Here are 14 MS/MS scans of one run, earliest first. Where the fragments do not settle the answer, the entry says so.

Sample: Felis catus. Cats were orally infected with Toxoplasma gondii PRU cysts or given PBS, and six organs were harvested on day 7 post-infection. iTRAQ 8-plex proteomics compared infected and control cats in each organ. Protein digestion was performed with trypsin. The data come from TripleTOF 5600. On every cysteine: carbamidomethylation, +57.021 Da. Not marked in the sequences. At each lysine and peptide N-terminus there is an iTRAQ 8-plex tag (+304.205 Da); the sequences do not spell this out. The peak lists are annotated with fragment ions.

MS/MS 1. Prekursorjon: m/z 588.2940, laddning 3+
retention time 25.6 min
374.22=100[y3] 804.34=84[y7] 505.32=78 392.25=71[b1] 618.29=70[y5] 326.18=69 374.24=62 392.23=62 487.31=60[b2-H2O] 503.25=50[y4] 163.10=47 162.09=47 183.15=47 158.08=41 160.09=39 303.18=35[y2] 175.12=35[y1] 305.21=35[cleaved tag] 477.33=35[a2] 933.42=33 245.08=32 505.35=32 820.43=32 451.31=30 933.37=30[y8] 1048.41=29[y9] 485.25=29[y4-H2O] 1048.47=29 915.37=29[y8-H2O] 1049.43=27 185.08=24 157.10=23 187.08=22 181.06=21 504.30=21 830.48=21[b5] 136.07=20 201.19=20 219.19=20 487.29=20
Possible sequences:
  SIPLDEGEDEAQR (99%)
Observed mass: 1761.860 Da; Residues whose order the peaks leave open: I2-L4, G7-E8

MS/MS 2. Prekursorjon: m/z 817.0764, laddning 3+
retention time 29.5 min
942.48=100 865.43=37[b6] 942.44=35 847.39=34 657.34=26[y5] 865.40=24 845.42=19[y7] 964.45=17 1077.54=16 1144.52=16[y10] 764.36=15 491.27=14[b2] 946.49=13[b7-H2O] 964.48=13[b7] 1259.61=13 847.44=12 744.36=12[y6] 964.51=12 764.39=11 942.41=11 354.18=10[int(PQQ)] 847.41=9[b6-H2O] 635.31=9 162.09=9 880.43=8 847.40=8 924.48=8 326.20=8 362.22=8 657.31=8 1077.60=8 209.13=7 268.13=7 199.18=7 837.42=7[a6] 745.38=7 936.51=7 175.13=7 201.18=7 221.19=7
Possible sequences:
  GESGETVLLDSDPTSPQQER (90%)
Observed mass: 2448.207 Da; Residues whose order the peaks leave open: G1-E2, S3-T6, L8-D10, S11-P13, P16-R20

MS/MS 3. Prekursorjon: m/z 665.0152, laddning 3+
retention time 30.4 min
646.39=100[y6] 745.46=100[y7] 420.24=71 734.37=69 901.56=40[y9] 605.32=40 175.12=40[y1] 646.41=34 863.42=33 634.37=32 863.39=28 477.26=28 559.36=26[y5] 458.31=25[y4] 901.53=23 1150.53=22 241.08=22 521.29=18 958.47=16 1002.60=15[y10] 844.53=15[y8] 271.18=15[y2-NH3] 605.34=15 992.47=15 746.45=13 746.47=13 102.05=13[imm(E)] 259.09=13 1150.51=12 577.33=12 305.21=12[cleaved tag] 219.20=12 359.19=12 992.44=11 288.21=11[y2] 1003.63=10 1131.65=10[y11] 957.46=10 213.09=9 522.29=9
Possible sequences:
  NGQEEETGVVSTGLIR (98%)
Observed mass: 1992.024 Da; Residues whose order the peaks leave open: N1-E5, G13-L14

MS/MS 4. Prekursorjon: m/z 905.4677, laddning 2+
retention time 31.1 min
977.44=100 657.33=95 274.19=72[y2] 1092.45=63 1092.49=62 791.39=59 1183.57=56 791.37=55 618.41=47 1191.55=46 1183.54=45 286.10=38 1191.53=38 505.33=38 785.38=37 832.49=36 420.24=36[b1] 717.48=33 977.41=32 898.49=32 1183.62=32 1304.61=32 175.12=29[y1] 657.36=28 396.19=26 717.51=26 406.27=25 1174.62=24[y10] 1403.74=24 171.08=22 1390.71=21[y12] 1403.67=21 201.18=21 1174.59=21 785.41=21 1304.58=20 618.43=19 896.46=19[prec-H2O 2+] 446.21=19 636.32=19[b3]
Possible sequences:
  DTDSLQSQIEDVR (90%)
Observed mass: 1808.921 Da; Residues whose order the peaks leave open: T2-D3, S4-D11

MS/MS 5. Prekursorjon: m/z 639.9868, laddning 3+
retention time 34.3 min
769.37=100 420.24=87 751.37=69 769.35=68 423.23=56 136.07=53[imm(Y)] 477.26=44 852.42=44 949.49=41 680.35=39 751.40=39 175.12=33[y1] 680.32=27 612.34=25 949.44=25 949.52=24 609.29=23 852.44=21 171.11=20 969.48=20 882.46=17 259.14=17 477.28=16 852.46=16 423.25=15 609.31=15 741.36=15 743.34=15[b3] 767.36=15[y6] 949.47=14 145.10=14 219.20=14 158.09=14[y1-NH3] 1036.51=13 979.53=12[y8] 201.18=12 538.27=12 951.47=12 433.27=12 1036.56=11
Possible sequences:
  YCDPVVLTYQAER (65%)
Observed mass: 1916.939 Da

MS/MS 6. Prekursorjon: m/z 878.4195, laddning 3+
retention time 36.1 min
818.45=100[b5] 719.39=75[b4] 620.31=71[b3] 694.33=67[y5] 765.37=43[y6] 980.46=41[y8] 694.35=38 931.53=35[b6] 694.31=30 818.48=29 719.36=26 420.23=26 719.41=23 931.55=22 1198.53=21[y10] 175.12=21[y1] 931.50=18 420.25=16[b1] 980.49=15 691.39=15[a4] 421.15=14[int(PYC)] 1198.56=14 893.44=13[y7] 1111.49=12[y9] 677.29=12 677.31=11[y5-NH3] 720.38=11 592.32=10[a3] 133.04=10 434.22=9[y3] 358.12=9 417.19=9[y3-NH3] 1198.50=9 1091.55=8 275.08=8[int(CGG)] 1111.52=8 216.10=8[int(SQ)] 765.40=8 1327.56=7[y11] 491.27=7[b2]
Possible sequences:
  DAEVVLCGGTESMSQAPYCVR (99%)
Observed mass: 2632.237 Da; Residues whose order the peaks leave open: C7-T10, P17-Y18, C19-V20

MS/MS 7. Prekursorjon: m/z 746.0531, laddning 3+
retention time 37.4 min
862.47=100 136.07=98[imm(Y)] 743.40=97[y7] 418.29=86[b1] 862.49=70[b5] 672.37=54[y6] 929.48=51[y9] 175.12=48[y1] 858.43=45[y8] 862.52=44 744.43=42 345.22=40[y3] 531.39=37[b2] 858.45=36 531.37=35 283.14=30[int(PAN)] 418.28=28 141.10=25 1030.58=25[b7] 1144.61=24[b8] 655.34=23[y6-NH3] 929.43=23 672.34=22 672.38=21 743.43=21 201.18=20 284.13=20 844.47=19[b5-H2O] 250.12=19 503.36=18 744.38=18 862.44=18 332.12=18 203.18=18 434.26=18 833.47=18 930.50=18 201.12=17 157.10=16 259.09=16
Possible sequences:
  LLSEDPANYADAPTEGIR (99%)
Observed mass: 2235.137 Da; Residues whose order the peaks leave open: S3-D5, P6-A7, P13-E15, G16-I17

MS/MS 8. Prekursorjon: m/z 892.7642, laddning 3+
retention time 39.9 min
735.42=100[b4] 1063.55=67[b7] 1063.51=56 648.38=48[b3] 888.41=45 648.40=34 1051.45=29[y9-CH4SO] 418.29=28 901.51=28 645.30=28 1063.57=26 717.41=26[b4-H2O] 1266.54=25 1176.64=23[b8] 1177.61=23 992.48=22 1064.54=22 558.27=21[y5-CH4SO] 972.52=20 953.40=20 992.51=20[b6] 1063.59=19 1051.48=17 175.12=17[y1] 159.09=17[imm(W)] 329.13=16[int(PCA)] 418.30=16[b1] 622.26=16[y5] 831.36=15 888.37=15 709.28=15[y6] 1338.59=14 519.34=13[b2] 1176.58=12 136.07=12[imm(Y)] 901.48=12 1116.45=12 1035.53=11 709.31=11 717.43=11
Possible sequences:
  LTESPCALVASQYGWSGNM[+15.9949]ER (99%)
Observed mass: 2675.271 Da; Residues whose order the peaks leave open: P5-C6, V9-W15, G17-E20

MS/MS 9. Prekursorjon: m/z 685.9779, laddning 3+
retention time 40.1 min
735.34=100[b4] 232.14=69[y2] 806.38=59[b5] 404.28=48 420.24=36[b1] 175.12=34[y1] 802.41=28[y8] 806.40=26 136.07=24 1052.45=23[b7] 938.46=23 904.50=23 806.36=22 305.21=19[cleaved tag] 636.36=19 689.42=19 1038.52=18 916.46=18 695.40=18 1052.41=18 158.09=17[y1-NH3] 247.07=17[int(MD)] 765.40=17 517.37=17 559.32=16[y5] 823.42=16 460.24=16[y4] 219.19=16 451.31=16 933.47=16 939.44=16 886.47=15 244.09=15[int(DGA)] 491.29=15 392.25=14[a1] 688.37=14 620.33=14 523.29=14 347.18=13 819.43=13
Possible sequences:
  DAEDAMDAMDGAVLDGR (99%)
Observed mass: 2054.912 Da; Residues whose order the peaks leave open: A2-D4, M6-D7, A8-M9, D10-A12, L14-D15

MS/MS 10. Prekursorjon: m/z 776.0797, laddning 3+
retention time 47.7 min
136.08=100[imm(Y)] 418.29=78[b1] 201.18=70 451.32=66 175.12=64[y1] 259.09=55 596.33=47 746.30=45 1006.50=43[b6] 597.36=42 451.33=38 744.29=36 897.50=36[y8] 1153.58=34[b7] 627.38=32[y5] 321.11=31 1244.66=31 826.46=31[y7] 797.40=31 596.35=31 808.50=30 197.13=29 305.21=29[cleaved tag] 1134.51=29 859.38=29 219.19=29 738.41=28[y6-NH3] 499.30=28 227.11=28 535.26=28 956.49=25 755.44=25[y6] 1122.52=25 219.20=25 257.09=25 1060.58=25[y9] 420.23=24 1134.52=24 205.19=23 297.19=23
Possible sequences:
  LQDESEFLYAAQPELLR (99%)
Observed mass: 2325.217 Da; Residues whose order the peaks leave open: Q2-E6, P13-L16

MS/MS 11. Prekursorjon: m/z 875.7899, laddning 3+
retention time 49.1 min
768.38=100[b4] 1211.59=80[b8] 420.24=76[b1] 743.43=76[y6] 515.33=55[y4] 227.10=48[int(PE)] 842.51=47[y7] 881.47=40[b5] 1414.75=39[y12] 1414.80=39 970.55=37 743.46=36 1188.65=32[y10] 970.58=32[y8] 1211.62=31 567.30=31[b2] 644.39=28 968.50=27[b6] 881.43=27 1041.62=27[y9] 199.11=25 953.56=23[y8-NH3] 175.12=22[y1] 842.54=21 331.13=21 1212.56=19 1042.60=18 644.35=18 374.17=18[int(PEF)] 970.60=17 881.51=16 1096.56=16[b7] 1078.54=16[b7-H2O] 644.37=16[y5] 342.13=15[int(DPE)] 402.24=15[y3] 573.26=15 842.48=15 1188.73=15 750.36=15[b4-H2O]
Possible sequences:
  DFSNLSQDPEFAQVVELNLR (99%)
Observed mass: 2624.348 Da; Residues whose order the peaks leave open: S3-N4, P9-E10, N18-L19

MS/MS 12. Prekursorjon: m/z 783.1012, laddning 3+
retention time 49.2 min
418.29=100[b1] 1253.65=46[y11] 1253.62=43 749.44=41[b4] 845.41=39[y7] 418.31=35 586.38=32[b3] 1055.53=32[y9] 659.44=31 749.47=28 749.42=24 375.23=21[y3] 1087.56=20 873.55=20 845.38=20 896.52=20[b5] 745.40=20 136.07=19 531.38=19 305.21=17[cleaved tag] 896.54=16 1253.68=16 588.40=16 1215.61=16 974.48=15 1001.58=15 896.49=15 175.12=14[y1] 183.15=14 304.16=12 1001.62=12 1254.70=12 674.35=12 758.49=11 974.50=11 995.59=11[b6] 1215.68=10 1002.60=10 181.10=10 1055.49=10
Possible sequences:
  LPAYFVVPTPLPEEDLSR (99%)
Observed mass: 2346.282 Da; Residues whose order the peaks leave open: P2-A3, P8-T9, P10-L11, P12-D15, L16-S17

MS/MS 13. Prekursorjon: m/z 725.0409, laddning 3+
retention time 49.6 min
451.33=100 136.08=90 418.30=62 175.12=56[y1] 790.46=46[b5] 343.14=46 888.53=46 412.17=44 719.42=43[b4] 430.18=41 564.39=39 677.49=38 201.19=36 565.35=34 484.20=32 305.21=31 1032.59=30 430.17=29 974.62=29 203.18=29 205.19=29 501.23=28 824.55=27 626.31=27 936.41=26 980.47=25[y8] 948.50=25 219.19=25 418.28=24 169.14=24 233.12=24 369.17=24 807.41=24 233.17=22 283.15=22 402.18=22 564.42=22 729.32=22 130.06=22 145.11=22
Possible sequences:
  SVEVAASSSAVFEAETER (60%)
Observed mass: 2172.101 Da

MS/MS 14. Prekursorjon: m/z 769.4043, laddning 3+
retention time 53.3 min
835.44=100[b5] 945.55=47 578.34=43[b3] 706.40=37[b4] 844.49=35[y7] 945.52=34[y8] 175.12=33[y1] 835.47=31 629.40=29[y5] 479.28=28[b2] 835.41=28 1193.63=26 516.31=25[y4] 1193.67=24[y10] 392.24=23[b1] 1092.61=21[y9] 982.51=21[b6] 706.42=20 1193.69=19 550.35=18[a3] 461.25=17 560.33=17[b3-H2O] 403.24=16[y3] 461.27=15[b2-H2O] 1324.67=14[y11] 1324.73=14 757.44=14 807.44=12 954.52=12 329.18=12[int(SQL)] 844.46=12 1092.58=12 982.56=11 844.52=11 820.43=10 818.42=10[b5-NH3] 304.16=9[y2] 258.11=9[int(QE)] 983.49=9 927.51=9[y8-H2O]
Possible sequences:
  SSVQEFMTFTSQLIVER (99%)
Observed mass: 2305.191 Da; Residues whose order the peaks leave open: S11-Q12